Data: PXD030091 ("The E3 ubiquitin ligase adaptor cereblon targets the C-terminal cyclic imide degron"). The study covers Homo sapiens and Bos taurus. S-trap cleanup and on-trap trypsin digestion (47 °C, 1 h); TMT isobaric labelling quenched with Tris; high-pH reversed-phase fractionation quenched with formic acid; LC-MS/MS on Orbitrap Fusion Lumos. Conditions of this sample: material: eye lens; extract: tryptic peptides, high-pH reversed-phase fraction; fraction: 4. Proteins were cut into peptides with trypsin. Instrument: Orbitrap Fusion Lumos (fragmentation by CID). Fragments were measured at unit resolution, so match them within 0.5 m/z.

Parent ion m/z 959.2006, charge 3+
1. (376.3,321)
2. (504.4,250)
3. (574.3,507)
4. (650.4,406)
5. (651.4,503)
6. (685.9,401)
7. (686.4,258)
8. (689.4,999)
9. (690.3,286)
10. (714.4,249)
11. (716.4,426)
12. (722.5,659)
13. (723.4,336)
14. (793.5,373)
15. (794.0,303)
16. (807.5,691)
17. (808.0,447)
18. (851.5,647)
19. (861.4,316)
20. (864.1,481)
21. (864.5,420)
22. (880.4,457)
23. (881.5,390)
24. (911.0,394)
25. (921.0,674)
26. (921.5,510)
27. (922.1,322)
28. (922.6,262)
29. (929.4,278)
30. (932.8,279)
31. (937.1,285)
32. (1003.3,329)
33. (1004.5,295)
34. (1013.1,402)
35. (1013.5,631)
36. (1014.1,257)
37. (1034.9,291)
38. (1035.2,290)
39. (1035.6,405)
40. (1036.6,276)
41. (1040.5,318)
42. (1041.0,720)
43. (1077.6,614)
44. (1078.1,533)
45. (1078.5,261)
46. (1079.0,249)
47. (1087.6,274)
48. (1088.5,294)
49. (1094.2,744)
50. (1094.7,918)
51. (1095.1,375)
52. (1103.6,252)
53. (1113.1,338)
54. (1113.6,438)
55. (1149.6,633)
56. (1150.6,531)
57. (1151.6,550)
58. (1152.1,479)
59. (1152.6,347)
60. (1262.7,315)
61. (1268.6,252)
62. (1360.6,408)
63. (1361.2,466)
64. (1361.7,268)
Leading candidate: [+229.1629]-GATDDK[+229.1629]GPVAGWINALEAFQK[+229.1629]
Match probability: 99%
Other contenders: none found
Calculated mass: 2874.5848 Da
Explained intensity: 48%
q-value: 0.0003
Neutral mass: 2874.580 Da
Peak identities:
376.3	y1
504.4	y2
651.4	y3
722.5	y4
851.5	y5
1035.6	y7
1149.6	y8
1262.7	y9
1094.2	y16^2
1151.6	y17^2
574.3	b4
689.4	b5
1103.6	b7
650.4	b9^2
685.9	b10^2
714.4	b11^2
807.5	b12^2
921.0	b14^2
1013.5	b16^2
1077.6	b17^2
1113.6	b18^2
864.1	b13^2 or y20^3
690.3	b5 13C
723.4	y4 13C
1036.6	y7 13C
1150.6	y8 13C